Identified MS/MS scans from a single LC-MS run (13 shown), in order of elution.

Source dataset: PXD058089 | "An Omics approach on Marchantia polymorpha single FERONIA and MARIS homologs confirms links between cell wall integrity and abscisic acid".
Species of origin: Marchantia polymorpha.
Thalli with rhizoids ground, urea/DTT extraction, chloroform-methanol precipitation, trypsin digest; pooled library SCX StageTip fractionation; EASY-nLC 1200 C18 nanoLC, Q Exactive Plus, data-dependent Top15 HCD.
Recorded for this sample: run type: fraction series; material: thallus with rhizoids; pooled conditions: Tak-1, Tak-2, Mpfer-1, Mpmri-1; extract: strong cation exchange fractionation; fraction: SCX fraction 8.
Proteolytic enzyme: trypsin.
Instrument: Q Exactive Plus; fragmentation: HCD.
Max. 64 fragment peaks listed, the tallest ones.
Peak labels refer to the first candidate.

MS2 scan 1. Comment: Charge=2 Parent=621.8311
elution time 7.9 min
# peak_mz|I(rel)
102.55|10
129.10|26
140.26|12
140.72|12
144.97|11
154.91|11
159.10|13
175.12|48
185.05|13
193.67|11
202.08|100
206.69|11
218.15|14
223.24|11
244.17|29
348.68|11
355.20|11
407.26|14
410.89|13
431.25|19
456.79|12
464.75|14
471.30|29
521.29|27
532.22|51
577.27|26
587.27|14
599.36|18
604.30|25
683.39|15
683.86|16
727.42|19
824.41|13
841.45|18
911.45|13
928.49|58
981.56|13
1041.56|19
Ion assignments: 175.12 y1, 185.05 b2-NH3, 202.08 b2, 464.75 y8++, 471.30 y4, 521.29 y9++, 599.36 y5, 727.42 y6, 841.45 y7, 928.49 y8
Suggested sequence: SNISNQQPAKR [high, 99%]

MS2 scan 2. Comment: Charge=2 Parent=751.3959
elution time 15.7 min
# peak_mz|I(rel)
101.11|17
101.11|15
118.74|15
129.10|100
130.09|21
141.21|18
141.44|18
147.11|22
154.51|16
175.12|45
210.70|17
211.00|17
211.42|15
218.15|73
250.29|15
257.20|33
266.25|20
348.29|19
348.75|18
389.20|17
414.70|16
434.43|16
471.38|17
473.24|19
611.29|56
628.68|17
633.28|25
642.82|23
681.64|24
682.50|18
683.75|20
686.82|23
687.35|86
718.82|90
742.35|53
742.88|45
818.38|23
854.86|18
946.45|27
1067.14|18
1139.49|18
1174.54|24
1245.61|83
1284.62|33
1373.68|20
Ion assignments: 101.11 a1, 129.10 y1-H2O, 130.09 y1-NH3, 147.11 y1, 218.15 y2, 257.20 b2, 642.82 b12++, 687.35 y13++, 742.88 precursor-NH3++, 818.38 y8, 946.45 y9, 1174.54 y11, 1245.61 y12, 1284.62 b12, 1373.68 y13
Suggested sequence: KKAEVQVEEAGDAK [high, 99%]

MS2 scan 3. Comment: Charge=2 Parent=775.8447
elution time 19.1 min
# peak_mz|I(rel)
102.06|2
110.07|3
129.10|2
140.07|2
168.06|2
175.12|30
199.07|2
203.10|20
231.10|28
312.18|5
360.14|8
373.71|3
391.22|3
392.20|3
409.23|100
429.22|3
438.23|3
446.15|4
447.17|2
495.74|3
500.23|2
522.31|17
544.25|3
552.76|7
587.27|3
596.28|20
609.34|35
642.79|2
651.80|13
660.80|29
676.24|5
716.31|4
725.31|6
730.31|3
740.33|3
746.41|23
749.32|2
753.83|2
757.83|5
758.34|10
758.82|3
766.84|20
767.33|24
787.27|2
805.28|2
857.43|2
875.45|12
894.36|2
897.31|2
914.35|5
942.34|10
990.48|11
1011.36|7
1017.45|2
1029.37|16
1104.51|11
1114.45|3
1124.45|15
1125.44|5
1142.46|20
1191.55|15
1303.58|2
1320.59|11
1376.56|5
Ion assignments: 102.06 Imm-E, 110.07 Imm-H, 175.12 y1, 203.10 a2, 231.10 b2, 312.18 y2, 360.14 b3, 373.71 y6++, 391.22 y3-H2O, 392.20 y3-NH3, 409.23 y3, 429.22 y7-H2O++, 438.23 y7++, 446.15 internal ESND, 447.17 b4, 495.74 y8++, 522.31 y4, 544.25 y9-NH3++, 552.76 y9++, 587.27 y10-H2O++, 596.28 y10++, 609.34 y5, 651.80 y11-H2O++, 660.80 y11++, 676.24 b6, 716.31 y12-H2O++, 725.31 y12++, 746.41 y6, 766.84 precursor-H2O++, 767.33 precursor-NH3++, 787.27 b7-H2O, 805.28 b7, 857.43 y7-H2O, 875.45 y7, 914.35 a8, 942.34 b8, 990.48 y8, 1011.36 b9-H2O, 1029.37 b9, 1104.51 y9, 1124.45 b10-H2O, 1125.44 b10-NH3, 1142.46 b10, 1191.55 y10, 1320.59 y11, 1376.56 b12
Suggested sequence: TEESNDEHSLPHR [high, 99%]

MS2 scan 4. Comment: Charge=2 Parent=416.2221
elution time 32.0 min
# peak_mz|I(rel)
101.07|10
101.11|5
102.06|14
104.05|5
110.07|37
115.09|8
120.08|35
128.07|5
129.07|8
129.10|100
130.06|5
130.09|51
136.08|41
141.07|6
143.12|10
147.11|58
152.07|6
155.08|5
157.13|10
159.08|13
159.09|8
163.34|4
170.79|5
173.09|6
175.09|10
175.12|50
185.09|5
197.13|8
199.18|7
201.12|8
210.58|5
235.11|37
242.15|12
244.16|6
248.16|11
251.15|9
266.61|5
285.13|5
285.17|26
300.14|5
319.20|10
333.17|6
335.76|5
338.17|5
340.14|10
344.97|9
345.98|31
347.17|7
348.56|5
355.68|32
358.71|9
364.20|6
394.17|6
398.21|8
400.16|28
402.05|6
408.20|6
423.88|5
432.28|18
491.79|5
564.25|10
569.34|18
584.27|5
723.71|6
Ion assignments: 101.11 Imm-K, 110.07 Imm-H, 120.08 Imm-F, 129.10 y1-H2O, 130.09 y1-NH3, 147.11 y1, 235.11 a2, 248.16 y2, 285.17 y5++, 319.20 y3, 358.71 y6++, 400.16 b3, 432.28 y4, 569.34 y5, 584.27 b5
Suggested sequence: DFHLATK [high, 99%]

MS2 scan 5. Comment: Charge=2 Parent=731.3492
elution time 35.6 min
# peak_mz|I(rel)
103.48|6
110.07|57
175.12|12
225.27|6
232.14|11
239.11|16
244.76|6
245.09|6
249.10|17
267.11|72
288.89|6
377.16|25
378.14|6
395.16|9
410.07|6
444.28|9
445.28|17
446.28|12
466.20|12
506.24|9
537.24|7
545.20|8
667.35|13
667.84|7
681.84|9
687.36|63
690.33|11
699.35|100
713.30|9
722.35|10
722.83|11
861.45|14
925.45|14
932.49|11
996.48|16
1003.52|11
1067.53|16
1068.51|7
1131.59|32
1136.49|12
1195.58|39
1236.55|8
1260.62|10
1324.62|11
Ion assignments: 110.07 Imm-H, 175.12 y1, 232.14 y2, 239.11 a2, 249.10 b2-H2O, 267.11 b2, 377.16 b3-H2O, 378.14 b3-NH3, 395.16 b3, 466.20 b4, 537.24 b5, 699.35 precursor-CH4SO++, 722.35 precursor-H2O++, 722.83 precursor-NH3++, 861.45 y9-CH4SO, 925.45 y9, 932.49 y10-CH4SO, 996.48 y10, 1003.52 y11-CH4SO, 1067.53 y11, 1131.59 y12-CH4SO, 1195.58 y12, 1260.62 y13-CH4SO, 1324.62 y13
Suggested sequence: HEQAAGFM[+15.9949]AATVGR [high, 99%]

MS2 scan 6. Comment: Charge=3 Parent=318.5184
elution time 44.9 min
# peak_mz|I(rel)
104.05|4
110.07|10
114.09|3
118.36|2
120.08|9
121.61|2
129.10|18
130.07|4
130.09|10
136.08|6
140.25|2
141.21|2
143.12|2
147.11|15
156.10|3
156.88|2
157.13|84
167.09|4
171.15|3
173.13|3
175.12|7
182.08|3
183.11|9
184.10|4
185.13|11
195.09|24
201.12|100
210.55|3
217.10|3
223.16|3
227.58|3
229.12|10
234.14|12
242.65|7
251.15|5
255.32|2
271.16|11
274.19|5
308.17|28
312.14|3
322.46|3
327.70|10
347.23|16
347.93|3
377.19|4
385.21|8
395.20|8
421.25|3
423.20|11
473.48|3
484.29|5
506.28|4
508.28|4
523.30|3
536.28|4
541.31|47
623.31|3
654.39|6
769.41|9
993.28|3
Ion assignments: 110.07 Imm-H, 129.10 y1-H2O, 130.09 y1-NH3, 147.11 y1, 157.13 a2, 167.09 internal GH-CO, 173.13 internal LS-CO, 183.11 internal LS-H2O, 185.13 b2, 195.09 internal GH, 201.12 internal LS, 223.16 internal HL-CO, 229.12 internal ID, 234.14 y2, 242.65 y4++, 251.15 internal HL, 271.16 y5++, 308.17 internal LGH, 327.70 y6++, 347.23 y3, 385.21 y7++, 395.20 internal GHLS, 421.25 internal LGHL, 423.20 internal DLGH, 484.29 y4, 523.30 y5-H2O, 541.31 y5, 654.39 y6, 769.41 y7
Suggested sequence: AIDLGHLSK [high, 99%]

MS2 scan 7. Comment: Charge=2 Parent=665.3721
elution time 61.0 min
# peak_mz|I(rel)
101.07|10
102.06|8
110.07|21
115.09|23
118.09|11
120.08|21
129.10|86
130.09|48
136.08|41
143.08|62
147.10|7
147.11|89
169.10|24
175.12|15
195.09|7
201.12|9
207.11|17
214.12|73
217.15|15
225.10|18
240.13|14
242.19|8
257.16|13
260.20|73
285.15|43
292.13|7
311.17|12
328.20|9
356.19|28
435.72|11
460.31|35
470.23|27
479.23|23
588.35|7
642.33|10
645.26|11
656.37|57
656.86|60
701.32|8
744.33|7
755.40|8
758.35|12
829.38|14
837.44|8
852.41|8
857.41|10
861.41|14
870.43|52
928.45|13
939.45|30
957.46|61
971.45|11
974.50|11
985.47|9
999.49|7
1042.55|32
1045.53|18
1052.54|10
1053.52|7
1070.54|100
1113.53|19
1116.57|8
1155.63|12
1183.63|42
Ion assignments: 101.07 a1, 102.06 Imm-E, 129.10 y1-H2O, 130.09 y1-NH3, 147.11 y1, 201.12 internal SI, 242.19 y2-H2O, 260.20 y2, 435.72 b7++, 460.31 y4, 470.23 b8-H2O++, 479.23 b8++, 656.37 precursor-H2O++, 656.86 precursor-NH3++, 755.40 b6, 852.41 b7-H2O, 870.43 b7, 939.45 b8-H2O, 957.46 b8, 1042.55 a9, 1052.54 b9-H2O, 1053.52 b9-NH3, 1070.54 b9, 1155.63 a10, 1183.63 b10
Suggested sequence: QRVEELDSIIK [high, 99%]
Likely also present: AAAAAISEHYQVV [z=2] - 118.09 y1, 143.08 b2, 214.12 b3, 217.15 y2, 285.15 b4, 356.19 b5, 861.41 y7, 974.50 y8, 985.47 b10, 1045.53 y9, 1113.53 b11, 1116.57 y10

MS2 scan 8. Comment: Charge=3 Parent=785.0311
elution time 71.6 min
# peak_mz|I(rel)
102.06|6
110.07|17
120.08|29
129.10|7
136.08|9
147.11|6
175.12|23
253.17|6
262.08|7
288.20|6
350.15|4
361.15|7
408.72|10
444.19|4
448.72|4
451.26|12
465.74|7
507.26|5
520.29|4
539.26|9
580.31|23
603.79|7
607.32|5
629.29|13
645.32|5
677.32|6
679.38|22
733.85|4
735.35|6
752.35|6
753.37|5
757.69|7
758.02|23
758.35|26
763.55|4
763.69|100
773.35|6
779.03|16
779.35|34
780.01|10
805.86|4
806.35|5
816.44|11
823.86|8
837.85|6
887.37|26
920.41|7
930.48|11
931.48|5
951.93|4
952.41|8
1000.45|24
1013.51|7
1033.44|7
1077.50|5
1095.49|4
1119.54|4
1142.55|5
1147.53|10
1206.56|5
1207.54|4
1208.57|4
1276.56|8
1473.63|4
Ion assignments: 102.06 Imm-E, 110.07 Imm-H, 120.08 Imm-F, 136.08 Imm-Y, 175.12 y1, 253.17 b2-NH3, 262.08 internal M[+15.9949]N, 288.20 y2, 408.72 y6++, 444.19 b7++, 451.26 y3, 465.74 y7++, 507.26 y8-CH4SO++, 539.26 y8++, 580.31 y4, 603.79 y9++, 629.29 b5, 645.32 y10-CH4SO++, 677.32 y10++, 679.38 y5, 733.85 y11++, 763.69 precursor-CH4SO+++, 779.03 precursor-H2O+++, 779.35 precursor-NH3+++, 816.44 y6, 837.85 b13++, 887.37 b7, 920.41 y14++, 930.48 y7, 1000.45 b8, 1013.51 y8-CH4SO, 1033.44 b16++, 1077.50 y8, 1142.55 y9-CH4SO, 1147.53 b9, 1206.56 y9, 1276.56 b10
Suggested sequence: LRDEDEELFEM[+15.9949]NHVEYIR [high, 99%]

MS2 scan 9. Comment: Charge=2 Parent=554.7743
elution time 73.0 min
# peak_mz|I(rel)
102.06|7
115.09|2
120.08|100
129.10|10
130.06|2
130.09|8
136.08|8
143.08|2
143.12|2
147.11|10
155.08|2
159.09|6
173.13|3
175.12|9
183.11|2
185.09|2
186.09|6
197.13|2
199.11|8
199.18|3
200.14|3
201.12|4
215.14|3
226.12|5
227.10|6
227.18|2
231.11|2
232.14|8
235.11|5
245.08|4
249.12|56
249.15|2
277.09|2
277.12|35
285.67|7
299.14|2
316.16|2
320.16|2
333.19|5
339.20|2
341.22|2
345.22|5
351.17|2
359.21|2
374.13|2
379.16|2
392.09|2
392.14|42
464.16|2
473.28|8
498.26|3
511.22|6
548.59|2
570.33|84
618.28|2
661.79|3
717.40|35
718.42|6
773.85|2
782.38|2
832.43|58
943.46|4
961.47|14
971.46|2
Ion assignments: 102.06 Imm-E, 120.08 Imm-F, 175.12 y1, 226.12 internal PQ, 232.14 y2, 245.08 internal ED, 249.12 a2, 277.12 b2, 285.67 y5++, 339.20 internal PQL, 345.22 y3, 359.21 y6++, 374.13 b3-H2O, 392.14 b3, 473.28 y4, 570.33 y5, 717.40 y6, 832.43 y7, 943.46 y8-H2O, 961.47 y8
Suggested sequence: FEDFPQLGR [high, 99%]

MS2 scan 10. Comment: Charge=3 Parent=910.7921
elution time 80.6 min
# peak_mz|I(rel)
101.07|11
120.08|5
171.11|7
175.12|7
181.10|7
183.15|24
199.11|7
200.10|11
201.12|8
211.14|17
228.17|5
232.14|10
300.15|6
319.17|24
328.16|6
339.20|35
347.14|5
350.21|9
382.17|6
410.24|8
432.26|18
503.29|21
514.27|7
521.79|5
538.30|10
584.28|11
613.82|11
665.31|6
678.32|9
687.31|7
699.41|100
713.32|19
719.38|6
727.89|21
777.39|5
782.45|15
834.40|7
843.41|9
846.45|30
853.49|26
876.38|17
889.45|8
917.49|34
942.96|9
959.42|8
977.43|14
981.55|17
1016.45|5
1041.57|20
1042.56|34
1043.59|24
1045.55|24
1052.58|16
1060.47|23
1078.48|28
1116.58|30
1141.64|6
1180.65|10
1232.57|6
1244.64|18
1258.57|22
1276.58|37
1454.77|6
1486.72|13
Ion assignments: 101.07 Imm-Q, 120.08 Imm-F, 171.11 internal VA, 175.12 y1, 181.10 internal TP-H2O, 183.15 internal PI-CO, 199.11 internal TP, 200.10 internal QA, 201.12 a2, 211.14 internal PI, 232.14 y2, 300.15 b3, 319.17 y3, 328.16 internal QAQ, 339.20 internal PIQ, 347.14 internal QAM[+15.9949], 350.21 y7++, 410.24 internal PIQA, 432.26 y4, 503.29 y5, 514.27 y10-H2O++, 538.30 internal PIQAQ, 584.28 b5, 613.82 y12-H2O++, 678.32 b12-H2O++, 699.41 y7, 713.32 b6, 719.38 y14-NH3++, 727.89 y14++, 782.45 y8-CH4SO, 834.40 b15-H2O++, 843.41 b15++, 846.45 y8, 853.49 y9-CH4SO, 876.38 b7, 889.45 precursor-CH4SO+++, 917.49 y9, 942.96 b17++, 959.42 b8-H2O, 977.43 b8, 981.55 y10-CH4SO, 1045.55 y10, 1052.58 y11-CH4SO, 1060.47 b9-H2O, 1078.48 b9, 1116.58 y11, 1180.65 y12-CH4SO, 1244.64 y12, 1258.57 b11-H2O, 1276.58 b11, 1454.77 y14, 1486.72 b13
Suggested sequence: DIAFHEYTTPTPIQAQAM[+15.9949]PVALSGR [high, 99%]

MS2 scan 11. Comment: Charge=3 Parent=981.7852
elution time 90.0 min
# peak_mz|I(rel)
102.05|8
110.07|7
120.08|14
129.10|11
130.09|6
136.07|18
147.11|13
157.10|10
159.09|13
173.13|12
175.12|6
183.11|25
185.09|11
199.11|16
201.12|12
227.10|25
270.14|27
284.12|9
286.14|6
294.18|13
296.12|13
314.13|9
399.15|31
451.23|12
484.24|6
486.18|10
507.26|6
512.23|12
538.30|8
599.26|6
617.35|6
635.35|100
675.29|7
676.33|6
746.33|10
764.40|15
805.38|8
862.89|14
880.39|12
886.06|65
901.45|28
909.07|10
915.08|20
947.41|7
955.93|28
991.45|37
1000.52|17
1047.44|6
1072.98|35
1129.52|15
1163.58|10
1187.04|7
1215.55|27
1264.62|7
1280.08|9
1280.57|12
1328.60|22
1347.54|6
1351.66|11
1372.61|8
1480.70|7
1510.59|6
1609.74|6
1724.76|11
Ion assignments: 102.05 Imm-E, 110.07 Imm-H, 120.08 Imm-F, 129.10 y1-H2O, 130.09 y1-NH3, 136.07 Imm-Y, 147.11 y1, 157.10 internal SP-CO, 159.09 Imm-W, 173.13 a2, 183.11 b2-H2O, 185.09 internal SP, 199.11 internal PE-CO, 201.12 b2, 227.10 internal PE, 270.14 b3-H2O, 284.12 internal PEG, 286.14 internal GDL, 294.18 y2, 296.12 internal SPE-H2O, 314.13 internal SPE, 399.15 internal PEGD, 451.23 y7++, 512.23 internal PEGDL, 538.30 y4, 635.35 y5, 675.29 internal PEGDLY, 764.40 y6, 805.38 y13++, 862.89 y14++, 886.06 y22+++, 901.45 y7, 915.08 y23+++, 947.41 y15-NH3++, 955.93 y15++, 991.45 y16++, 1000.52 y8, 1072.98 y17++, 1129.52 y18++, 1163.58 y9, 1187.04 y19++, 1215.55 y20++, 1264.62 y10, 1328.60 y22++, 1351.66 y11, 1480.70 y12, 1609.74 y13, 1724.76 y14
Suggested sequence: LSSPEGDLYAWDEESTYVHEPPFFK [high, 99%]

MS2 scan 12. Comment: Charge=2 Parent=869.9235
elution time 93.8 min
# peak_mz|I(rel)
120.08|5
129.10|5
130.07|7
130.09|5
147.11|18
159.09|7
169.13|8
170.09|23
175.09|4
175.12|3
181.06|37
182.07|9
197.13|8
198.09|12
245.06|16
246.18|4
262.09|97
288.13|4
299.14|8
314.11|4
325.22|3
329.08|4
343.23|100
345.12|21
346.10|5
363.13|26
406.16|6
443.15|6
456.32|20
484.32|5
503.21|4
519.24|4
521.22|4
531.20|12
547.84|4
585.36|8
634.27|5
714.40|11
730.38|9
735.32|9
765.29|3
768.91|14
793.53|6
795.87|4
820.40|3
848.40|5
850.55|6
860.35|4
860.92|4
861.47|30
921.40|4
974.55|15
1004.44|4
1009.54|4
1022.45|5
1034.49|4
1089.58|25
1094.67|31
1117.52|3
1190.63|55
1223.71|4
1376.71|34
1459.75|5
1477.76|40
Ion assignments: 120.08 Imm-F, 129.10 y1-H2O, 130.09 y1-NH3, 147.11 y1, 159.09 Imm-W, 169.13 internal PV-CO, 197.13 internal PV, 198.09 b2-CH4SO, 245.06 b2-NH3, 246.18 y2, 262.09 b2, 288.13 internal TW, 299.14 b3-CH4SO, 325.22 y3-H2O, 343.23 y3, 345.12 b3-H2O, 346.10 b3-NH3, 363.13 b3, 406.16 internal FEE, 456.32 y4, 519.24 internal IFEE, 531.20 b4-H2O, 585.36 y5, 714.40 y6, 730.38 y12-H2O++, 765.29 b6, 860.92 precursor-H2O++, 861.47 y7, 974.55 y8, 1089.58 y9, 1190.63 y10, 1376.71 y11, 1459.75 y12-H2O, 1477.76 y12
Suggested sequence: NM[+15.9949]TWTDIFEEIPVK [high, 99%]

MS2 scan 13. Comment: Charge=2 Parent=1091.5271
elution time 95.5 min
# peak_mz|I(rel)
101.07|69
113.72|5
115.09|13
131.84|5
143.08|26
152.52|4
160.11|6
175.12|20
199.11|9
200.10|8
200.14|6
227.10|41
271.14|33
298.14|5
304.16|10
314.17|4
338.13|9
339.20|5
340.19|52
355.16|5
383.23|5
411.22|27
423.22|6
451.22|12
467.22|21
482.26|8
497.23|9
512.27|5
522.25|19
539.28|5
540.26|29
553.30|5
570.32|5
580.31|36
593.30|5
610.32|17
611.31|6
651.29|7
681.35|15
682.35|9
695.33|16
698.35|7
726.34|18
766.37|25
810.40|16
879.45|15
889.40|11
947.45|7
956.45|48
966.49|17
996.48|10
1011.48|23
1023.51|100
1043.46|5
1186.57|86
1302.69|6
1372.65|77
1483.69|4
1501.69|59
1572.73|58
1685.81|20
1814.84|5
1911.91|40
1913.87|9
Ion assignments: 101.07 Imm-Q, 115.09 a2, 143.08 b2, 175.12 y1, 199.11 internal PE-CO, 200.10 internal AQ, 227.10 internal PE, 271.14 b3, 304.16 y2, 314.17 internal ELA, 340.19 internal PEL, 355.16 internal QPE, 411.22 internal PELA, 467.22 y3, 497.23 b5, 540.26 internal PELAE, 580.31 y4, 593.30 b6-NH3, 610.32 b6, 681.35 b7, 695.33 y5, 726.34 internal PELAEW, 766.37 y6, 810.40 b8, 879.45 y7, 947.45 y16-H2O++, 956.45 y16++, 966.49 y8, 996.48 b9, 1011.48 y17-H2O++, 1023.51 y9, 1186.57 y10, 1372.65 y11, 1501.69 y12, 1572.73 y13, 1685.81 y14, 1814.84 y15, 1911.91 y16
Suggested sequence: AAQPELAEWYGSLADLYER [high, 99%]